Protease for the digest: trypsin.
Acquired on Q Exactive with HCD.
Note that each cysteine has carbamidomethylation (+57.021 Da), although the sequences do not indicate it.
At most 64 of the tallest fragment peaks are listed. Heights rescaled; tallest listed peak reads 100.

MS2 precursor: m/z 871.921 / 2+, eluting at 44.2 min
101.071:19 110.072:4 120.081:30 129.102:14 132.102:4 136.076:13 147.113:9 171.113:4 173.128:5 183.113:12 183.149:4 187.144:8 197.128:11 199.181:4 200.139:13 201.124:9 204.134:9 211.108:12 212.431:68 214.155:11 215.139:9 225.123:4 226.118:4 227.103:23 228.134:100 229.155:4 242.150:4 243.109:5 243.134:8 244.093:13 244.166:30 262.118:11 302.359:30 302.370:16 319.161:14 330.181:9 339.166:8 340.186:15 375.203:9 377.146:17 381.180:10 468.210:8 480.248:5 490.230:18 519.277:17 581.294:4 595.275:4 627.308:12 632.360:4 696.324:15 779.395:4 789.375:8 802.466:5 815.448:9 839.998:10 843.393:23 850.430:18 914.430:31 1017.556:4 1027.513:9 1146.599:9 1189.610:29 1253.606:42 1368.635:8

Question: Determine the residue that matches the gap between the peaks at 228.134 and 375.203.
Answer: A gap of 147.069 fits phenylalanine (F), residue mass 147.068.

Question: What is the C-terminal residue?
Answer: Lysine, written K.

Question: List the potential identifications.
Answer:
#1 LNFDPQ[Deamidated]IAFTDVM[Oxidation]SK (98%)

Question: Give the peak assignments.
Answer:
147.113	y1
381.180	y3
480.248	y4
595.275	y5
696.324	y6
843.393	y7
914.430	y8
1027.513	y9
1253.606	y11
627.308	y11 2+
1368.635	y12
228.134	b2
375.203	b3
490.230	b4
129.102	y1-H2O
779.395	y7-CH4SO
850.430	y8-CH4SO
1189.610	y11-CH4SO
211.108	b2-NH3
200.139	a2
340.186	PQ[Deamidated]I internal
377.146	NFD internal
120.081	F immonium

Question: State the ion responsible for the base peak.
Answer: m/z 228.134: b2, the first 2 residues (LN), charge 1+.

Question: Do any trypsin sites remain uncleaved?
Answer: Missed sites: 0.

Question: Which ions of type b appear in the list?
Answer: b2, b3 and b4.

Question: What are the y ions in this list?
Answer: y1, y3, y4, y5, y6, y7, y8, y9, y11 and y12.